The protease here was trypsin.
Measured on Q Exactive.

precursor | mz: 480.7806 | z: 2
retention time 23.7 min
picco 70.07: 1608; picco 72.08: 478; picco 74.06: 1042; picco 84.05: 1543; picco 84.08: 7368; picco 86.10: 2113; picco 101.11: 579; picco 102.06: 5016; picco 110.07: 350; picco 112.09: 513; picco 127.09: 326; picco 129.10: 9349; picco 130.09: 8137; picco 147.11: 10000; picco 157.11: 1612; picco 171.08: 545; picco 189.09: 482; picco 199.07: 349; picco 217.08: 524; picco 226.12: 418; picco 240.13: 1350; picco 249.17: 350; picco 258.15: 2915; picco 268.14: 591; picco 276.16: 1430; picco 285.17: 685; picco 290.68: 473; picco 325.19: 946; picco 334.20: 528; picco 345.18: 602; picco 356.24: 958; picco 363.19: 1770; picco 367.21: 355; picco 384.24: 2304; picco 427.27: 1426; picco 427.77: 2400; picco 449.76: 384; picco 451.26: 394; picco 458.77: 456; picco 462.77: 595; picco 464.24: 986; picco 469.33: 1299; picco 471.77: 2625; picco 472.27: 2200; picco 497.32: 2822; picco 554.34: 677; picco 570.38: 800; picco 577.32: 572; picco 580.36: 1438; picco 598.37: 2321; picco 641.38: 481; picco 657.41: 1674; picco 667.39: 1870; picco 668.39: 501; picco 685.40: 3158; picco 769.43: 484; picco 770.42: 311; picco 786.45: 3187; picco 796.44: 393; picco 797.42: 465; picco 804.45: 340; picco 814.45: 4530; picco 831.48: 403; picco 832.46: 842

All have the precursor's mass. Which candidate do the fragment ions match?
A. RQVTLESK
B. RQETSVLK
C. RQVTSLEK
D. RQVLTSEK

Option D: RQVLTSEK. Matched b and y ions per candidate: 8 for A, 4 for B, 8 for C and 13 for D.

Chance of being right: 99%
Peaks accounted for:
147.11	y1
129.10	y1-H2O
130.09	y1-NH3
84.08	imm(K-NH3)
102.06	imm(E)
814.45	b7
786.45	a7
685.40	b6
258.15	y2-H2O
497.32	b4
471.77	p-H2O 2+
598.37	b5
384.24	b3
472.27	p-NH3 2+
86.10	imm(L/I)
667.39	b6-H2O
363.19	y3
657.41	a6
84.05	imm(E-H2O)
580.36	b5-H2O
276.16	y2
469.33	a4
74.06	imm(T)
464.24	y4
356.24	a3
570.38	a5
285.17	b2
345.18	y3-H2O
268.14	b2-NH3
101.11	imm(K)
577.32	y5
171.08	internal TS-H2O
334.20	b6-H2O 2+
217.08	internal SE
112.09	imm(R-NH3)
189.09	internal TS
72.08	imm(V)
290.68	b5-H2O 2+
797.42	b7-NH3
796.44	b7-H2O
367.21	b3-NH3
249.17	b4 2+
199.07	internal SE-H2O
804.45	y7